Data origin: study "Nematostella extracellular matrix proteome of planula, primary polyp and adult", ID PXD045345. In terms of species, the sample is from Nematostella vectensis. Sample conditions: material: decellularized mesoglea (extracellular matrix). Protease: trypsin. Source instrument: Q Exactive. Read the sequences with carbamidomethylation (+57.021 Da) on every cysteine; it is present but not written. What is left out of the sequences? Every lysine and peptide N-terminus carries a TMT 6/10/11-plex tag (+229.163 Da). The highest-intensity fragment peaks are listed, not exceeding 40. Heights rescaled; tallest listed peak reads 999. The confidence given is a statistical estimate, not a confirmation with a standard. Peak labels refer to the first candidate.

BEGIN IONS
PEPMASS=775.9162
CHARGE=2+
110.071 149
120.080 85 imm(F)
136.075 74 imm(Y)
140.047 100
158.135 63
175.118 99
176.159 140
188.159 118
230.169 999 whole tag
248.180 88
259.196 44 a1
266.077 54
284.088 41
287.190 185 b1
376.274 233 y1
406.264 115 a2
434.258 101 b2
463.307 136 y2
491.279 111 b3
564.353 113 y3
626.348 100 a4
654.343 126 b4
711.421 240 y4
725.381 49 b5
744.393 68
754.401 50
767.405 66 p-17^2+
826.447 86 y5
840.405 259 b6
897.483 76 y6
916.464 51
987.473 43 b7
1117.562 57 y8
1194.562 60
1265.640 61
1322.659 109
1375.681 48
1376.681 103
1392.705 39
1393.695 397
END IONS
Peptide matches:
1) GFGYADFTSK (confidence 99%)
Modifications: only the fixed ones | Theoretical neutral mass: 1549.8182 Da | Bond coverage: 9 of 9 | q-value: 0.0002 | Species: Nematostella vectensis